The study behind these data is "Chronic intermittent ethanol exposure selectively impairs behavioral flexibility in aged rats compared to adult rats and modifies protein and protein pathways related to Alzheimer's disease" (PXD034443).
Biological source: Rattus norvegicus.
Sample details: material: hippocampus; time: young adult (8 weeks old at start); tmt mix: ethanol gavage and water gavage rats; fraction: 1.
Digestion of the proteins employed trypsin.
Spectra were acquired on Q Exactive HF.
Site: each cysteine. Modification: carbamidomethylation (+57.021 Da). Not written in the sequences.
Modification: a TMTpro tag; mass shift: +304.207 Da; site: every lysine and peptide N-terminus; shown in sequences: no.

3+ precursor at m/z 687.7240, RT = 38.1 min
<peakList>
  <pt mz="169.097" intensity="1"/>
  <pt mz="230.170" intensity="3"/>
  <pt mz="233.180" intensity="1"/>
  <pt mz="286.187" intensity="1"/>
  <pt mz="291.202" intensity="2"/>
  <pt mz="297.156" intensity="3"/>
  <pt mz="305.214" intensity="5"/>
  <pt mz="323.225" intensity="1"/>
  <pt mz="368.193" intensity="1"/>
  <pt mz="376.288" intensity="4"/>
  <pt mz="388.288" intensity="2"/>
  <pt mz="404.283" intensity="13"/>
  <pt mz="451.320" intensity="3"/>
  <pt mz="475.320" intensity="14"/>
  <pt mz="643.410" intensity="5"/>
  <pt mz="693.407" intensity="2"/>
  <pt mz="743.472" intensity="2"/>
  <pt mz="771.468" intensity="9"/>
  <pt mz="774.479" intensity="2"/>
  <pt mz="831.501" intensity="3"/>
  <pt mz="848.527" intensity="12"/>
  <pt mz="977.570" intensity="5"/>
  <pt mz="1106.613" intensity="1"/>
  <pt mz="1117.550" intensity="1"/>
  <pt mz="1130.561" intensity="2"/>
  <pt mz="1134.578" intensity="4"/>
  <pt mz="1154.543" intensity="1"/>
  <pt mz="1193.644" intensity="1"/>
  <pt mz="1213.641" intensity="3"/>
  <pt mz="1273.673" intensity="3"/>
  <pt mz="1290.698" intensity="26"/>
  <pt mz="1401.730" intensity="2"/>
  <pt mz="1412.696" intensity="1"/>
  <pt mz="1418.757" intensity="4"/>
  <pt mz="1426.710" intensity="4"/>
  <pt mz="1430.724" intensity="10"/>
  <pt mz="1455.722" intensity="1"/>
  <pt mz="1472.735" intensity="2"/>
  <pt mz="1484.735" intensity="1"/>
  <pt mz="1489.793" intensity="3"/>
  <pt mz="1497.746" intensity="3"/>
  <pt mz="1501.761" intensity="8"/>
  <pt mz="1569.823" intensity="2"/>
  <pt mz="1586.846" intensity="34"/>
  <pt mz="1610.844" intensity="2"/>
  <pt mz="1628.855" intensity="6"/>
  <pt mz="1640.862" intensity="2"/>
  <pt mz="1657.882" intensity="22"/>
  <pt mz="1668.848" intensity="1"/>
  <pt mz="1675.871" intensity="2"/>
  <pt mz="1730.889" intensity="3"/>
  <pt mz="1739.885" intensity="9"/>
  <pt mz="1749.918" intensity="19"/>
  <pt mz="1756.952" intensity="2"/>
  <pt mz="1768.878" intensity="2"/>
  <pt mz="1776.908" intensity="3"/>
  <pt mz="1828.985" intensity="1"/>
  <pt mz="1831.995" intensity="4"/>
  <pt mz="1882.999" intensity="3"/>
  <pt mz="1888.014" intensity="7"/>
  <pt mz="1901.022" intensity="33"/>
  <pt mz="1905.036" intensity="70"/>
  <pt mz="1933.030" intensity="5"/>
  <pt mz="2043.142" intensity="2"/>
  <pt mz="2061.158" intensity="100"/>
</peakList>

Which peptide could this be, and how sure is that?
VAPAQPSEEGPSRK (almost certain)

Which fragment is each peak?
2061.158 = precursor, 1586.846 = y(12), 1290.698 = y(9), 1657.882 = y(13), 475.320 = b(2), 404.283 = b(1), 848.527 = y(5), 771.468 = b(5), 977.570 = y(6), 643.410 = b(4), 305.214 = tag ion, 376.288 = a(1), 1418.757 = y(10), 1273.673 = y(9)-NH3, 1489.793 = y(11), 451.320 = y(1), 831.501 = y(5)-NH3, 297.156 = internal-PAQ, 1213.641 = b(9), 1401.730 = y(10)-NH3, 1569.823 = y(12)-NH3, 1640.862 = y(13)-NH3, 774.479 = y(4)-NH3, 743.472 = a(5), 1610.844 = b(13), 1193.644 = y(8), 368.193 = internal-APAQ, 1106.613 = y(7)

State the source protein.
Eukaryotic translation initiation factor 4B (Eif4b, Q5RKG9), residues 512 to 525.

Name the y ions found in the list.
y1, y5, y6, y7, y8, y9, y10, y11, y12 and y13.